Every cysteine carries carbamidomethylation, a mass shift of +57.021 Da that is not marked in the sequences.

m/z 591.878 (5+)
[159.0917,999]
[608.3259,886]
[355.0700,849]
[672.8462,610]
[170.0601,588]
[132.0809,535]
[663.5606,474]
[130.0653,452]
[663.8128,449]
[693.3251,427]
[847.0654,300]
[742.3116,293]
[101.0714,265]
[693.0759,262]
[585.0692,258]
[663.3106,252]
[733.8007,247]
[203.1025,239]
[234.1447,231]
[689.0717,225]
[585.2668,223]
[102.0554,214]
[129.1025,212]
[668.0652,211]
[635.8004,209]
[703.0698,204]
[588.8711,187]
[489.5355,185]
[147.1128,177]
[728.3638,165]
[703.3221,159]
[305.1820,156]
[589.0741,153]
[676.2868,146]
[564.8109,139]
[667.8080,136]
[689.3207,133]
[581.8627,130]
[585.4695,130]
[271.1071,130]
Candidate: WTEGGGHSREGVDDQESLRPSNQQASK (confidence 90%)
Modified residues: none
Explained intensity: 43%
Bond coverage: 9 of 26
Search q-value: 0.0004
Protein: Secretogranin-1 (Chgb, P16014)
Position in protein: 122-148
Organism: Mus musculus
Observed mass: 2954.354 Da
Residues the ladder does not order: W1-E3, G4-R9, E10-D14, L18-Q24
Fragment assignments: imm(Q) 101.0714, imm(E) 102.0554, y1-H2O 129.1025, y1 147.1128, imm(W) 159.0917, y2 234.1447, y3 305.1820, y10²⁺ 564.8109, y11²⁺ 608.3259, y18³⁺ 663.3106, y12²⁺ 672.8462, b13-NH3²⁺ 676.2868, y13-NH3²⁺ 728.3638, b14-NH3²⁺ 733.8007, b14²⁺ 742.3116, y24³⁺ 847.0654

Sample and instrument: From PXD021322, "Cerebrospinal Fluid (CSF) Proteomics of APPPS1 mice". The material is from Mus musculus. Recorded for this sample: material: cerebrospinal fluid; time: adult. Enzyme used for proteolysis: trypsin. How were the spectra acquired? On Q Exactive, using HCD.